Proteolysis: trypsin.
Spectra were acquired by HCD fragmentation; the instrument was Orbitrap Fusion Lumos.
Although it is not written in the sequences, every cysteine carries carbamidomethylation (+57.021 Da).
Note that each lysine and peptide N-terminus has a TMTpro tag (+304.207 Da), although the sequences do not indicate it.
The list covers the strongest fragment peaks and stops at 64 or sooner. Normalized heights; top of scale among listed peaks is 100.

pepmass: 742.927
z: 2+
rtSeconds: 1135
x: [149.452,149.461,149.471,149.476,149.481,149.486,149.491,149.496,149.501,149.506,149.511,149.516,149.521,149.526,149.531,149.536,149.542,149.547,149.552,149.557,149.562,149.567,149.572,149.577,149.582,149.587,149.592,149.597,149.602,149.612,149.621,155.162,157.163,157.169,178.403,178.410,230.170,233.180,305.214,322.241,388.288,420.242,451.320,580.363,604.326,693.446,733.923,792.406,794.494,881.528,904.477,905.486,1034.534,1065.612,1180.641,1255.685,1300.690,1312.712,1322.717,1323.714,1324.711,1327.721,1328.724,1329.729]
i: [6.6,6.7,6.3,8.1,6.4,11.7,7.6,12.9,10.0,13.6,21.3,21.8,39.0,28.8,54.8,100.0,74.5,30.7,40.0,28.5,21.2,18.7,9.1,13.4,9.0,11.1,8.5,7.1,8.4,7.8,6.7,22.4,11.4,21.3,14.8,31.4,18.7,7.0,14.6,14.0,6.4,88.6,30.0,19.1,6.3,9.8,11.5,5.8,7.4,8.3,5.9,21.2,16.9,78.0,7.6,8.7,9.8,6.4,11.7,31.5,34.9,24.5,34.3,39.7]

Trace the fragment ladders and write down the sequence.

Precursor neutral mass is 1483.839 Da (m/z 742.927, charge state 2+).

y series read C-terminus first; origin at water plus a proton (19.018):
y1 451.320: +432.302 = K(+304.21)
y2 580.363: +129.043 = E
y3 693.446: +113.083 = L/I
y4 794.494: +101.048 = T
y5 881.528: +87.034 = S
y7 1065.612: +184.084 = a gap, perhaps P + S
Delta (MH+ - last y): 419.23 = D with the terminal +304.21

b-ion ladder, read starting at the N-terminus, from a single proton (1.007):
b1 420.242: +419.235 = D with the terminal +304.21
b3 604.326: +184.084 = a gap, perhaps P + S
b5 792.406: +188.080 = a gap, perhaps G + M, or S + T
b6 905.486: +113.080 = L/I
b7 1034.534: +129.048 = E
What remains between the final b ion and the whole peptide (MH+, less water)? 432.30 = K(+304.21)

Together the steps give D[184.084]STLEK, with each open stretch written as its mass. L is written for L/I.

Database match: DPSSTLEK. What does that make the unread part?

184.084: PS, 184.085 by calculation
The peptide's calculated mass is 1483.838 Da.

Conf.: 99%
What each peak is:
intact tag: 305.214
b(1): 420.242
y(1): 451.320
y(2): 580.363
b(3): 604.326
y(3): 693.446
precursor-H2O²⁺: 733.923
b(5): 792.406
y(4): 794.494
y(5): 881.528
b(6): 905.486
b(7): 1034.534
y(7): 1065.612